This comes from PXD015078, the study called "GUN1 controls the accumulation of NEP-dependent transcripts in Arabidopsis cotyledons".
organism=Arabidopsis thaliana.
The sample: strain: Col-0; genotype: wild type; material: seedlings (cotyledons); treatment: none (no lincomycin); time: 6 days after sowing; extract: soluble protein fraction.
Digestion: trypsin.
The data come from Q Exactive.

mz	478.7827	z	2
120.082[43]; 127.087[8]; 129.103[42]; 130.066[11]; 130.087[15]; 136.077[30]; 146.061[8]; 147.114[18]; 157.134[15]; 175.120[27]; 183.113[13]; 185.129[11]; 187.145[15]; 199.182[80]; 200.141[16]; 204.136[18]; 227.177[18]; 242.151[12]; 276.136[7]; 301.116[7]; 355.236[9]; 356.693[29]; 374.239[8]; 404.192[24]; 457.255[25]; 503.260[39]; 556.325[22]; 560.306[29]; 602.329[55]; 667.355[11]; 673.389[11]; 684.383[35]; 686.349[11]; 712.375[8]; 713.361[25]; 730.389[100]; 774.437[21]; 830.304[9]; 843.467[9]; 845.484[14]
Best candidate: IIQVVS[Formyl]NR
How sure: 90%
Formula: C41H73N13O13
Calculated mass: 955.5451 Da
Explained intensity: 48%
Cleavages seen: 6 of 7
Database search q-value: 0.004
Measured neutral mass: 955.551 Da
Order taken from the database: S6-N7
Interpreted peaks: 175.120 (y1), 404.192 (y3), 503.260 (y4), 602.329 (y5), 730.389 (y6), 843.467 (y7), 227.177 (b2), 355.236 (b3), 712.375 (y6-H2O), 713.361 (y6-NH3), 356.693 (y6-H2O++), 199.182 (a2), 242.151 (int(IQ))